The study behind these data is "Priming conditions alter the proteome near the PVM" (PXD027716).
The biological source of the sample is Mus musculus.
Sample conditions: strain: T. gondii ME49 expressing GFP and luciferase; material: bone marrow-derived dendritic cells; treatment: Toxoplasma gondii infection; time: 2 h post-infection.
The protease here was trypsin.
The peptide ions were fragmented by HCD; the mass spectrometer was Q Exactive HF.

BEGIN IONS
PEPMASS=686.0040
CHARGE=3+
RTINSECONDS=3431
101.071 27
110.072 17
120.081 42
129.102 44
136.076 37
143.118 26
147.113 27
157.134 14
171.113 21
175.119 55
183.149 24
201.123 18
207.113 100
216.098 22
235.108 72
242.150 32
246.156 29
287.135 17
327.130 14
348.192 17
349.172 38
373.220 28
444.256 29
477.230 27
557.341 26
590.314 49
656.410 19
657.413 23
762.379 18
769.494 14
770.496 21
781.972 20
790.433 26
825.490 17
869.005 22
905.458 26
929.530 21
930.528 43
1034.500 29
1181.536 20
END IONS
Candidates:
1) SFLQSQAIM(ox)EDSILQSDK, almost certain, 99%
Modified residues: oxidation on M9; Chemical formula: C87H142N22O33S; Bonds covered: 11 of 17; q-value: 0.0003; Taxon: Mus musculus; Observed mass: 2054.990 Da
Matched peaks: 101.071 -> Q immonium, 120.081 -> F immonium, 129.102 -> y1-H2O, 147.113 -> y1, 201.123 -> internal SI, 207.113 -> a2, 216.098 -> internal QS, 235.108 -> b2, 242.150 -> internal LQ, 287.135 -> internal SQA, 348.192 -> b3, 349.172 -> y3, 477.230 -> y4, 590.314 -> y5, 762.379 -> b7, 790.433 -> y7, 905.458 -> y8, 1034.500 -> y9, 1181.536 -> y10
Looks chimeric with: GDGPIC(cam)LVLAPTR [z=2] - 175.119 -> y1, 327.130 -> b4, 373.220 -> y3, 444.256 -> y4, 557.341 -> y5, 656.410 -> y6, 769.494 -> y7, 929.530 -> y8